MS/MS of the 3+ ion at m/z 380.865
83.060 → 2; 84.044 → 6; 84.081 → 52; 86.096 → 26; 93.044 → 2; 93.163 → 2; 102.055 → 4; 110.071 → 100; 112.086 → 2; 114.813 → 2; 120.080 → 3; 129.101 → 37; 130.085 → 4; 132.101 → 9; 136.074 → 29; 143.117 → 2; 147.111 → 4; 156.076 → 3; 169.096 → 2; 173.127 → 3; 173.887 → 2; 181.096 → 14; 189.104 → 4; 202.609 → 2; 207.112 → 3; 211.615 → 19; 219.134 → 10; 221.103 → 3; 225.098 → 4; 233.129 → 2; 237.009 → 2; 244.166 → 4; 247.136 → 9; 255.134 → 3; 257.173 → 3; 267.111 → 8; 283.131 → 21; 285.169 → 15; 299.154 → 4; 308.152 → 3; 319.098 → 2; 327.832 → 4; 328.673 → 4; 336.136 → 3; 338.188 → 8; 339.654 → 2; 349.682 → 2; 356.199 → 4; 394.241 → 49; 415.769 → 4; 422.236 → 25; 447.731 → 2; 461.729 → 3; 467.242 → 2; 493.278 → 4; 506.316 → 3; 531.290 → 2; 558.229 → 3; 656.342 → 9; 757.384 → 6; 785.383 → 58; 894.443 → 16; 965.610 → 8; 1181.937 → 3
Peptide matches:
1. RQHAYEHSL (0.99)
Mods: none
Elemental formula: C49H73N17O15
Theoretical neutral mass: 1139.5472 Da
Bonds covered: 7 of 8
Protein's organism: Homo sapiens
Neutral mass: 1139.573 Da
Fragment annotation: 132.101 (y1) | 219.134 (y2) | 356.199 (y3) | 285.169 (b2) | 422.236 (b3) | 211.615 (b3 2+) | 493.278 (b4) | 247.136 (b4 2+) | 656.342 (b5) | 328.673 (b5 2+) | 785.383 (b6) | 461.729 (b7 2+) | 338.188 (y3-H2O) | 467.242 (y4-H2O) | 202.609 (b3-H2O 2+) | 257.173 (a2) | 394.241 (a3) | 757.384 (a6) | 225.098 (HS internal) | 267.111 (EH internal) | 84.044 (imm(E-H2O)) | 86.096 (imm(L/I)) | 102.055 (imm(E)) | 110.071 (imm(H)) | 112.086 (imm(R-NH3)) | 136.074 (imm(Y))

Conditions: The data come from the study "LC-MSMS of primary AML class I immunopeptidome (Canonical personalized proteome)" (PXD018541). Material from Homo sapiens was analysed. Sample details: material: leukemic blasts; clinical group: acute myeloid leukemia; extract: MHC class I peptides. Keep in mind that nobody digested this sample with a protease before measuring it. MS instrument: Q Exactive HF.